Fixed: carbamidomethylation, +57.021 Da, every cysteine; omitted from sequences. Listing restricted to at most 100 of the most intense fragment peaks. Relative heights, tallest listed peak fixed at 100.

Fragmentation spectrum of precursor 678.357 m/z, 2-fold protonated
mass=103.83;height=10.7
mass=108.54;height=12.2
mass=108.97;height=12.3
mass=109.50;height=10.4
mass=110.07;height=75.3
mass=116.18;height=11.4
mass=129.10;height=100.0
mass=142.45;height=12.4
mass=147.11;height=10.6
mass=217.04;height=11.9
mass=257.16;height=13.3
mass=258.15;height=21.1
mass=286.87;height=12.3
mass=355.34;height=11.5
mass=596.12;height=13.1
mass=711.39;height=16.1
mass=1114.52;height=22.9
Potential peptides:
* KLSSNDWHIQK [90%]
Formula: C60H94N18O18
Calculated monoisotopic mass: 1354.6993 Da
Intensity explained: 69%
Stretches of unproven order: K1-L2, S3-D6, W7-Q10
Ions assigned: 110.07: Imm-H, 129.10: y1-H2O, 147.11: y1, 257.16: y2-H2O, 258.15: y2-NH3, 711.39: y5, 1114.52: y9

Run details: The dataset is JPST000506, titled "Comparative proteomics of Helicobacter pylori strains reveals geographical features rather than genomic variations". The sample: organism: Helicobacter pylori. Protease used: trypsin.